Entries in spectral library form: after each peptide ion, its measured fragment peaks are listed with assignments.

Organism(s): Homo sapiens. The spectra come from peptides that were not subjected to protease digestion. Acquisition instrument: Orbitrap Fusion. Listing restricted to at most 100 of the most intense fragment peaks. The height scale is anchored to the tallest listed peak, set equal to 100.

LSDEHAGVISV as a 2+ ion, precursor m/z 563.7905
peak_mz = 84.0442 | rel = 4 | ann = imm. E-H2O; peak_mz = 84.0814 | rel = 7; peak_mz = 84.8741 | rel = 1; peak_mz = 86.0968 | rel = 100 | ann = imm. L/I; peak_mz = 87.0555 | rel = 2; peak_mz = 100.0759 | rel = 1 | ann = y1-H2O
peak_mz = 102.0550 | rel = 4 | ann = imm. E; peak_mz = 110.0721 | rel = 12 | ann = imm. H; peak_mz = 115.0873 | rel = 2; peak_mz = 118.0869 | rel = 17 | ann = y1; peak_mz = 120.0816 | rel = 11; peak_mz = 129.1029 | rel = 11
peak_mz = 130.1846 | rel = 2; peak_mz = 132.1028 | rel = 2; peak_mz = 136.0767 | rel = 11; peak_mz = 140.4827 | rel = 2; peak_mz = 155.0820 | rel = 2; peak_mz = 159.1139 | rel = 10
peak_mz = 166.0542 | rel = 3; peak_mz = 167.0827 | rel = 2; peak_mz = 169.1346 | rel = 2; peak_mz = 173.1297 | rel = 7 | ann = a2; peak_mz = 173.4778 | rel = 5; peak_mz = 173.4873 | rel = 9
peak_mz = 180.1031 | rel = 3; peak_mz = 183.1140 | rel = 3 | ann = b2-H2O; peak_mz = 185.1659 | rel = 2; peak_mz = 187.1084 | rel = 4 | ann = y2-H2O; peak_mz = 199.1822 | rel = 20; peak_mz = 201.1252 | rel = 12 | ann = b2
peak_mz = 205.1197 | rel = 46 | ann = y2; peak_mz = 209.1046 | rel = 3 | ann = internal-HA; peak_mz = 226.1203 | rel = 3; peak_mz = 227.1776 | rel = 12; peak_mz = 228.1355 | rel = 2 | ann = internal-AGV; peak_mz = 233.1660 | rel = 5
peak_mz = 244.1673 | rel = 8; peak_mz = 267.1100 | rel = 3 | ann = internal-EH; peak_mz = 283.0705 | rel = 2; peak_mz = 283.1455 | rel = 3; peak_mz = 296.1652 | rel = 2; peak_mz = 313.1886 | rel = 2
peak_mz = 318.2061 | rel = 6 | ann = y3; peak_mz = 330.1717 | rel = 2; peak_mz = 339.1682 | rel = 3; peak_mz = 426.2748 | rel = 7; peak_mz = 426.7292 | rel = 3; peak_mz = 451.1761 | rel = 3
peak_mz = 458.7276 | rel = 5; peak_mz = 458.8307 | rel = 3; peak_mz = 461.7364 | rel = 4 | ann = b9++; peak_mz = 469.1699 | rel = 4 | ann = internal-SDEH; peak_mz = 491.1877 | rel = 2; peak_mz = 496.7528 | rel = 2
peak_mz = 497.7060 | rel = 5; peak_mz = 505.2567 | rel = 9 | ann = b10++; peak_mz = 507.7194 | rel = 9; peak_mz = 515.2736 | rel = 15; peak_mz = 519.2720 | rel = 2; peak_mz = 532.2568 | rel = 2
peak_mz = 540.2086 | rel = 4; peak_mz = 541.3008 | rel = 5; peak_mz = 554.7893 | rel = 6 | ann = parent-H2O++; peak_mz = 560.2061 | rel = 3; peak_mz = 582.2572 | rel = 6 | ann = b5; peak_mz = 597.2308 | rel = 6
peak_mz = 601.6962 | rel = 3; peak_mz = 609.2677 | rel = 3; peak_mz = 653.2956 | rel = 10 | ann = b6; peak_mz = 656.3311 | rel = 14; peak_mz = 668.3026 | rel = 3; peak_mz = 682.3184 | rel = 4 | ann = a7
peak_mz = 696.2964 | rel = 5; peak_mz = 710.3171 | rel = 25 | ann = b7; peak_mz = 712.3444 | rel = 4; peak_mz = 739.3677 | rel = 20; peak_mz = 754.3099 | rel = 10; peak_mz = 781.3898 | rel = 10 | ann = a8
peak_mz = 791.3694 | rel = 4 | ann = b8-H2O; peak_mz = 803.3668 | rel = 23; peak_mz = 809.3854 | rel = 68 | ann = b8; peak_mz = 837.3449 | rel = 11; peak_mz = 852.4495 | rel = 5; peak_mz = 894.4746 | rel = 3 | ann = a9
peak_mz = 896.4186 | rel = 7; peak_mz = 901.3455 | rel = 42; peak_mz = 901.4376 | rel = 2; peak_mz = 916.4529 | rel = 9; peak_mz = 922.4712 | rel = 76 | ann = b9; peak_mz = 926.4717 | rel = 9 | ann = y9
peak_mz = 950.4321 | rel = 5; peak_mz = 983.4896 | rel = 8; peak_mz = 991.4859 | rel = 6 | ann = b10-H2O; peak_mz = 1009.5005 | rel = 8 | ann = b10; peak_mz = 1013.5034 | rel = 5 | ann = y10; peak_mz = 1014.4267 | rel = 7
peak_mz = 1107.4960 | rel = 11
Probability: 0.99

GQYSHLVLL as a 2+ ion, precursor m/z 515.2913
peak_mz = 84.0442 | rel = 3 | ann = imm. Q-NH3; peak_mz = 84.0806 | rel = 2; peak_mz = 86.0965 | rel = 62 | ann = imm. L/I; peak_mz = 101.0706 | rel = 2 | ann = imm. Q; peak_mz = 110.0709 | rel = 10 | ann = imm. H; peak_mz = 120.0805 | rel = 2
peak_mz = 129.0657 | rel = 4; peak_mz = 129.1022 | rel = 2; peak_mz = 132.1018 | rel = 27 | ann = y1; peak_mz = 136.0756 | rel = 5 | ann = imm. Y; peak_mz = 138.0544 | rel = 1; peak_mz = 141.0656 | rel = 2
peak_mz = 143.1179 | rel = 1; peak_mz = 152.0343 | rel = 3; peak_mz = 157.1332 | rel = 1; peak_mz = 159.0919 | rel = 2; peak_mz = 169.0610 | rel = 7 | ann = b2-NH3; peak_mz = 173.1283 | rel = 5
peak_mz = 173.4779 | rel = 1; peak_mz = 173.4872 | rel = 2; peak_mz = 185.1288 | rel = 1; peak_mz = 185.1653 | rel = 1 | ann = internal-LV-CO; peak_mz = 186.0872 | rel = 13 | ann = b2; peak_mz = 197.1036 | rel = 2 | ann = internal-SH-CO
peak_mz = 199.1808 | rel = 1; peak_mz = 201.1235 | rel = 2; peak_mz = 213.1595 | rel = 1 | ann = internal-LV; peak_mz = 223.1558 | rel = 1 | ann = internal-HL-CO; peak_mz = 225.0982 | rel = 3 | ann = internal-SH; peak_mz = 227.1760 | rel = 1 | ann = y2-H2O
peak_mz = 240.1344 | rel = 1; peak_mz = 245.1861 | rel = 29 | ann = y2; peak_mz = 251.1502 | rel = 3 | ann = internal-HL; peak_mz = 332.2088 | rel = 2 | ann = y6-H2O++; peak_mz = 338.1821 | rel = 5 | ann = internal-SHL; peak_mz = 343.6659 | rel = 1 | ann = b6++
peak_mz = 350.2187 | rel = 1 | ann = internal-HLV; peak_mz = 352.1396 | rel = 1; peak_mz = 366.1770 | rel = 2; peak_mz = 370.1514 | rel = 4 | ann = internal-YSH-H2O; peak_mz = 388.1617 | rel = 11 | ann = internal-YSH; peak_mz = 393.2012 | rel = 3 | ann = b7++
peak_mz = 394.2248 | rel = 1; peak_mz = 427.2317 | rel = 1; peak_mz = 437.2514 | rel = 3 | ann = internal-SHLV; peak_mz = 449.2402 | rel = 1; peak_mz = 473.2512 | rel = 2; peak_mz = 499.1946 | rel = 2
peak_mz = 501.2463 | rel = 8 | ann = internal-YSHL; peak_mz = 506.7808 | rel = 2 | ann = parent-NH3++; peak_mz = 527.2379 | rel = 2; peak_mz = 528.2192 | rel = 1; peak_mz = 543.2618 | rel = 1; peak_mz = 545.2463 | rel = 3 | ann = a5
peak_mz = 550.3359 | rel = 2; peak_mz = 551.7020 | rel = 1; peak_mz = 555.2322 | rel = 4 | ann = b5-H2O; peak_mz = 572.3185 | rel = 1; peak_mz = 573.2424 | rel = 6 | ann = b5; peak_mz = 594.3988 | rel = 1 | ann = y5
peak_mz = 600.3150 | rel = 9; peak_mz = 641.3096 | rel = 2; peak_mz = 658.3311 | rel = 9 | ann = a6; peak_mz = 669.2972 | rel = 2 | ann = b6-NH3; peak_mz = 681.4293 | rel = 2 | ann = y6; peak_mz = 686.3253 | rel = 23 | ann = b6
peak_mz = 711.3456 | rel = 1; peak_mz = 713.3970 | rel = 5; peak_mz = 727.3801 | rel = 1; peak_mz = 740.3708 | rel = 4; peak_mz = 757.3999 | rel = 15 | ann = a7; peak_mz = 767.3816 | rel = 2 | ann = b7-H2O
peak_mz = 768.3660 | rel = 3 | ann = b7-NH3; peak_mz = 770.4241 | rel = 2; peak_mz = 785.3931 | rel = 88 | ann = b7; peak_mz = 799.4098 | rel = 2; peak_mz = 827.4573 | rel = 1; peak_mz = 828.4447 | rel = 1
peak_mz = 844.4910 | rel = 16 | ann = y7; peak_mz = 870.4824 | rel = 15 | ann = a8; peak_mz = 881.4535 | rel = 9 | ann = b8-NH3; peak_mz = 897.4703 | rel = 2; peak_mz = 898.4777 | rel = 100 | ann = b8; peak_mz = 983.5685 | rel = 3
peak_mz = 1011.5579 | rel = 9; peak_mz = 1029.5741 | rel = 58 | ann = parent
Probability: 0.99

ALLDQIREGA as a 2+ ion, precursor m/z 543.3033
peak_mz = 86.0963 | rel = 17 | ann = imm. L/I; peak_mz = 101.0709 | rel = 1 | ann = imm. Q; peak_mz = 157.1334 | rel = 16 | ann = a2; peak_mz = 173.4853 | rel = 2; peak_mz = 185.1284 | rel = 9 | ann = b2; peak_mz = 229.1187 | rel = 1 | ann = internal-LD
peak_mz = 244.0927 | rel = 2 | ann = internal-DQ; peak_mz = 298.2127 | rel = 2 | ann = b3; peak_mz = 357.1773 | rel = 2 | ann = internal-LDQ; peak_mz = 413.2401 | rel = 1 | ann = b4; peak_mz = 415.1946 | rel = 1 | ann = y4-NH3; peak_mz = 432.2208 | rel = 8 | ann = y4
peak_mz = 541.2981 | rel = 2 | ann = b5; peak_mz = 545.3052 | rel = 7 | ann = y5; peak_mz = 654.3823 | rel = 2 | ann = b6; peak_mz = 655.3534 | rel = 1 | ann = y6-H2O; peak_mz = 656.3375 | rel = 3 | ann = y6-NH3; peak_mz = 673.3638 | rel = 15 | ann = y6
peak_mz = 771.3663 | rel = 1 | ann = y7-NH3; peak_mz = 788.3894 | rel = 33 | ann = y7; peak_mz = 810.4822 | rel = 3 | ann = b7; peak_mz = 883.4650 | rel = 2 | ann = y8-H2O; peak_mz = 901.4737 | rel = 45 | ann = y8; peak_mz = 939.5262 | rel = 3 | ann = b8
peak_mz = 996.5480 | rel = 3 | ann = b9; peak_mz = 1014.5568 | rel = 1 | ann = y9; peak_mz = 1067.5867 | rel = 3; peak_mz = 1085.5966 | rel = 100 | ann = parent
Probability: 0.99